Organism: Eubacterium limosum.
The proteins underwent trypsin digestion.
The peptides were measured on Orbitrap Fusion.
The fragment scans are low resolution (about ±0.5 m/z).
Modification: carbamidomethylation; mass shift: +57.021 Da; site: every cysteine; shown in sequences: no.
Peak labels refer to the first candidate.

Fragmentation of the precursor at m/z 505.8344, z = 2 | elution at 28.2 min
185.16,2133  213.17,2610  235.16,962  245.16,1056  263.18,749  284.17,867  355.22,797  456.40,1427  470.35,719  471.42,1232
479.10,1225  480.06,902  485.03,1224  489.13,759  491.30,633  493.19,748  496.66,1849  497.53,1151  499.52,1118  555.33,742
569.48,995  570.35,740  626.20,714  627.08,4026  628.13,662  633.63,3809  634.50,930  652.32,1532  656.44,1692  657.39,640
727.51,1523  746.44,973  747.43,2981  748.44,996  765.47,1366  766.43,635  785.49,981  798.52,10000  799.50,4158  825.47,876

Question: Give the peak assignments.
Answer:
m/z 456.40: y4
m/z 569.48: y5
m/z 656.44: y6
m/z 727.51: y7
m/z 798.52: y8
m/z 213.17: b2
m/z 284.17: b3
m/z 355.22: b4
m/z 555.33: b6
m/z 652.32: b7
m/z 185.16: a2
m/z 496.66: p-H2O(2+)
m/z 657.39: y6 isotope
m/z 799.50: y8 isotope

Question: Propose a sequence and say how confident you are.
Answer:
#1 VIAASLPVIK | secure

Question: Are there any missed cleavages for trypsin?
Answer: There are none.

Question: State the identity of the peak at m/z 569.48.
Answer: Identity of m/z 569.48: y5 - the last 5 residues (LPVIK), charge 1+.